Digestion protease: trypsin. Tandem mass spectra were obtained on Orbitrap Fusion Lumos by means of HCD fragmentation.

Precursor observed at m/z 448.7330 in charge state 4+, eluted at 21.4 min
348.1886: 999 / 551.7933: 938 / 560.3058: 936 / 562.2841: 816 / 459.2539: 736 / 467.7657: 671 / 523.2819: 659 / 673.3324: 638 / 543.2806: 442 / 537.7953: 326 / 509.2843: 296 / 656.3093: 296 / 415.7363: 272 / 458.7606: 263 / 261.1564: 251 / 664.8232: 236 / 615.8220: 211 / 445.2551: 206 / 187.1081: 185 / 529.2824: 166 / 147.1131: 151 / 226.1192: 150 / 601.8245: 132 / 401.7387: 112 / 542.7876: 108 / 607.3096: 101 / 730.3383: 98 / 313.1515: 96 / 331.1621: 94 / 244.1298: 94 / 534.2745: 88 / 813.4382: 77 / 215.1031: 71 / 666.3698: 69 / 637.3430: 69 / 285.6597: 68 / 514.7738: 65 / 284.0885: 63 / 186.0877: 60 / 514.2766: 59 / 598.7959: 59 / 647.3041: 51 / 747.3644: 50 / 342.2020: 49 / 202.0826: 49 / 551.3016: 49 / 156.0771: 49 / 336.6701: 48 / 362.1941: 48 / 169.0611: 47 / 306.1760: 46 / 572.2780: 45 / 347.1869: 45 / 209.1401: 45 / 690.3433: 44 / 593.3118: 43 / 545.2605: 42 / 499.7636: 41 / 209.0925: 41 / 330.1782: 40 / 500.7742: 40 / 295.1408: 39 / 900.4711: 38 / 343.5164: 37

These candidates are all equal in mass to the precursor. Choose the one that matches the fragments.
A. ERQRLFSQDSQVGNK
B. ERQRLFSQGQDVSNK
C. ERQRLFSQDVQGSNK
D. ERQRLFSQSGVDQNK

B
b and y ions matched to peaks: 8 for A, 14 for B, 9 for C and 8 for D.

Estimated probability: 99%
Peak assignments: 147.1131 is y1 | 186.0877 is int. QG | 187.1081 is int. VS | 202.0826 is int. SN | 215.1031 is int. DV | 244.1298 is y2-NH3 | 261.1564 is y2 | 285.6597 is b4^2+ | 330.1782 is y3-H2O | 331.1621 is y3-NH3 | 336.6701 is y6-H2O^2+ | 342.2020 is b5^2+ | 348.1886 is y3 | 415.7363 is b6^2+ | 459.2539 is b7^2+ | 514.2766 is b8-H2O^2+ | 514.7738 is b8-NH3^2+ | 523.2819 is b8^2+ | 542.7876 is b9-H2O^2+ | 543.2806 is b9-NH3^2+ | 545.2605 is y5-NH3 | 551.7933 is b9^2+ | 562.2841 is y5 | 607.3096 is b10-NH3^2+ | 615.8220 is b10^2+ | 664.8232 is b11-NH3^2+ | 666.3698 is b5-NH3 | 673.3324 is b11^2+ | 690.3433 is y6 | 730.3383 is y7-NH3 | 747.3644 is y7 | 813.4382 is b6-NH3 | 900.4711 is b7-NH3